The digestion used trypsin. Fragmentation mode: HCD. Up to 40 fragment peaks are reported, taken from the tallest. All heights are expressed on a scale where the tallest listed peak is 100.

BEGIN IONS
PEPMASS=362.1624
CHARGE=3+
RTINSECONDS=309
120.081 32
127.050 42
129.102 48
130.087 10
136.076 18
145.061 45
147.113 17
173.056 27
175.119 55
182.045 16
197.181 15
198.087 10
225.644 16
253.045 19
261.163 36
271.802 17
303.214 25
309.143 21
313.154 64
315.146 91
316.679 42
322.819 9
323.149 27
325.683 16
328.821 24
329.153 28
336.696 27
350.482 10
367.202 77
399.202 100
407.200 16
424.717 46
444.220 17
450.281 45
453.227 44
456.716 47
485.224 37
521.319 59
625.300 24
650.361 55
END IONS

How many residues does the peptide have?
A total of 9 residues.

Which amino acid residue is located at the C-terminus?
Arginine, i.e. R.

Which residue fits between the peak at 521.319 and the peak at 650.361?
The spacing comes out at 129.042. That corresponds to glutamate (E), residue mass 129.043.

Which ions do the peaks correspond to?
175.119 = y1 | 303.214 = y2 | 450.281 = y3 | 225.644 = y3^2+ | 521.319 = y4 | 261.163 = y4^2+ | 650.361 = y5 | 325.683 = y5^2+ | 399.202 = y6^2+ | 456.716 = y7^2+ | 485.224 = y8^2+ | 173.056 = b2 | 316.679 = y5-H2O^2+ | 367.202 = y6-CH4SO^2+ | 424.717 = y7-CH4SO^2+ | 453.227 = y8-CH4SO^2+ | 145.061 = a2 | 120.081 = imm F

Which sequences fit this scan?
DGDM(+15.99)EAFKR
How sure: 0.99
Lower-ranked matches: nothing close